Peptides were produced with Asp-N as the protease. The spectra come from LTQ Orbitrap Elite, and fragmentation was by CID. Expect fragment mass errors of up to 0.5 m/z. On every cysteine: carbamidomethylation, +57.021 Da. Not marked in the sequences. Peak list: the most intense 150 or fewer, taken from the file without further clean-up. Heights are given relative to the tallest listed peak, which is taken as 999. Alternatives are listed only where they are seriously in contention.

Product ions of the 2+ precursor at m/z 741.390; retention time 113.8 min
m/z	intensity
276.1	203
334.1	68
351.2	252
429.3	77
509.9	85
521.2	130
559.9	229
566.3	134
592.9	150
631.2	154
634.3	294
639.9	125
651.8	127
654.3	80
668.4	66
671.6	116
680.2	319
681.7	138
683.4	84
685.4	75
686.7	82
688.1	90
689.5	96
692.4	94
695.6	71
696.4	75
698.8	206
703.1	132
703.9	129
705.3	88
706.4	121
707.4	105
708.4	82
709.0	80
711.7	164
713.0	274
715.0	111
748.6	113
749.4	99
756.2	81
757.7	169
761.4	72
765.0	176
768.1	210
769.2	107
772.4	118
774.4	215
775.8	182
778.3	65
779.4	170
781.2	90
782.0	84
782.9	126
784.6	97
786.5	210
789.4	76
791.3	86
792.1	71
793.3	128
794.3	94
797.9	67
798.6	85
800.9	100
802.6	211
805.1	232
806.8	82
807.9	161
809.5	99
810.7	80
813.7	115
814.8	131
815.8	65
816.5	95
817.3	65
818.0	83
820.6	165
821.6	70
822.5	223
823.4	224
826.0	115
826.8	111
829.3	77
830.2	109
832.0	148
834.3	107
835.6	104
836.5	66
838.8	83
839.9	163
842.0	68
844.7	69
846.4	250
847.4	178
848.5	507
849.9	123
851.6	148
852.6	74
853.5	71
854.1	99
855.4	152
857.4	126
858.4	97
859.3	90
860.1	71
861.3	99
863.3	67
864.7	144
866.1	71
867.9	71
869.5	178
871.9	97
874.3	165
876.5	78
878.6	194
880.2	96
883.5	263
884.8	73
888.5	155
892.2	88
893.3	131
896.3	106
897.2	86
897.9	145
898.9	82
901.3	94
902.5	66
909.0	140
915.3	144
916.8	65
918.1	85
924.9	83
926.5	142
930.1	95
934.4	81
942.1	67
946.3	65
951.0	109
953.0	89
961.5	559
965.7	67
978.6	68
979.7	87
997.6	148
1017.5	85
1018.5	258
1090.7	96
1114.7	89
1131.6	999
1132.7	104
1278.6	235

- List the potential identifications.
  DLYRNSVLGIFQG - 99%

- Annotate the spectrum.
  * 334.1 = y(3)-NH3
* 351.2 = y(3)
* 521.2 = y(5)
* 634.3 = y(6) or a(5)
* 848.5 = b(7)
* 961.5 = b(8)
* 1018.5 = b(9)
* 1090.7 = y(10)
* 1131.6 = b(10)
* 1132.7 = b(10) M+1
* 1278.6 = b(11)

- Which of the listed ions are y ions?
  y3, y5 and y10.

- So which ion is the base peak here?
  m/z 1131.6 is identified as b(10), representing the first 10 residues (DLYRNSVLGI), charge 1+.

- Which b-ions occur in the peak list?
  b7, b8, b9, b10 and b11.